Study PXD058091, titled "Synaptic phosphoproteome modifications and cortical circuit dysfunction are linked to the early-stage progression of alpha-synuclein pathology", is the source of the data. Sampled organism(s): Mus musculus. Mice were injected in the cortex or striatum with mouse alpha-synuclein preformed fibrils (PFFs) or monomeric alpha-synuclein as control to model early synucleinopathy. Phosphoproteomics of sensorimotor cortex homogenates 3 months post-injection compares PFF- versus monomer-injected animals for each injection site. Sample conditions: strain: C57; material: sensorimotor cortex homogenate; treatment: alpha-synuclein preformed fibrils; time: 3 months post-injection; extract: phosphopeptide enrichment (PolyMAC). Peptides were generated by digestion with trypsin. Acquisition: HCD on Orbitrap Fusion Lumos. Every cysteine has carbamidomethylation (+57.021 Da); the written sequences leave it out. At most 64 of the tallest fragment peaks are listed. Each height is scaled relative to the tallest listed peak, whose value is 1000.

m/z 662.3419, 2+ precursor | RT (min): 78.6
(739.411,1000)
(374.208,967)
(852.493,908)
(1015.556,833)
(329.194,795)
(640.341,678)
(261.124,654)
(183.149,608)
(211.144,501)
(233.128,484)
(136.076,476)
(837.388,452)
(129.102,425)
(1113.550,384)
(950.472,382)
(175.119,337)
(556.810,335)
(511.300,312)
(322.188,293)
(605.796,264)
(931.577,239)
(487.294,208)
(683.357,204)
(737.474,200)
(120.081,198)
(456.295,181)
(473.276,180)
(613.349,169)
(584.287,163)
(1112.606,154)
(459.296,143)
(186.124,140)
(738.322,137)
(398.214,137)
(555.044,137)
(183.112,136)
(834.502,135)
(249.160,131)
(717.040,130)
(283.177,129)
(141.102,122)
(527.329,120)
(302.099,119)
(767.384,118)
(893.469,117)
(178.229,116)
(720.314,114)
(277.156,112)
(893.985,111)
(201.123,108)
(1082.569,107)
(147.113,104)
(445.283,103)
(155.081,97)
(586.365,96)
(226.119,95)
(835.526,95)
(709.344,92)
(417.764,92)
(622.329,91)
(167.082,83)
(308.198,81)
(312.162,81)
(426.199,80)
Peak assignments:
mz,ion
175.119,y1
329.194,y3
738.322,y6
837.388,y7
950.472,y8
1113.550,y9
605.796,y10(2+)
211.144,b2
374.208,b3
487.294,b4
586.365,b5
312.162,y3-NH3
398.214,y4-H3PO4
511.300,y5-H3PO4
640.341,y6-H3PO4
720.314,y6-H2O
739.411,y7-H3PO4
852.493,y8-H3PO4
1015.556,y9-H3PO4
1112.606,y10-H3PO4
556.810,y10-H3PO4(2+)
183.149,a2
459.296,a4
613.349,prec-H3PO4(2+)
155.081,int PG
233.128,int PY-CO
249.160,int YL-CO
261.124,int PY
277.156,int YL
473.276,int PYLV
136.076,imm(Y)
Suggested sequence: LPYLVELS[+79.9663]PGR
Match confidence: secure
Formula: C58H95N14O19P
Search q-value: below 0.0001
Organism: Mus musculus
Neutral mass: 1322.669 Da
Order not shown by the fragments: E6-S8, P9-G10